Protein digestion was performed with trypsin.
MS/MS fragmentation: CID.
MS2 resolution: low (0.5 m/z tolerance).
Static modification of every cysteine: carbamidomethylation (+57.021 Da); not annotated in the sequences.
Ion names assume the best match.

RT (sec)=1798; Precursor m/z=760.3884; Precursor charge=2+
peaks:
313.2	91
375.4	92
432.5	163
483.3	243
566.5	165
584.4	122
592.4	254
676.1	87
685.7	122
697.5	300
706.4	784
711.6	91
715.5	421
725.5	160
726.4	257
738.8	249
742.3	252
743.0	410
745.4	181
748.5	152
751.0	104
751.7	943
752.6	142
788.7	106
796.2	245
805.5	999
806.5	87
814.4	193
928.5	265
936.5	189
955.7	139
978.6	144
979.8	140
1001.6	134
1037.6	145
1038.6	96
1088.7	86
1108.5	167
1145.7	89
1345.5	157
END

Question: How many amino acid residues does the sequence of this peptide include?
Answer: Number of residues: 15.

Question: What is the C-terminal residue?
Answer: R = arginine.

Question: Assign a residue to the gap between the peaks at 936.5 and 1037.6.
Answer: The residue mass of threonine (T) is 101.0, which matches the gap of 101.1.

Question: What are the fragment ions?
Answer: 805.5 [y_7] | 751.7 [parent-H2O²⁺] | 706.4 [y_6] | 715.5 [b_8] | 697.5 [b_8-H2O] | 928.5 [b_10] | 592.4 [y_5] | 483.3 [b_6] | 814.4 [b_9] | 936.5 [y_8] | 1108.5 [y_10] | 566.5 [b_7-H2O] | 432.5 [y_4] | 1345.5 [b_14] | 1037.6 [y_9] | 584.4 [b_7] | 1038.6 [y_9+i] | 375.4 [y_3] | 313.2 [a_4] | 1145.7 [b_12] | 806.5 [y_7+i] | 1088.7 [b_11]

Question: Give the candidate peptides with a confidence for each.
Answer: AGVLAATMVNCGSLR (confidence 99%)

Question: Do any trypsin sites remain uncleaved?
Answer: None present.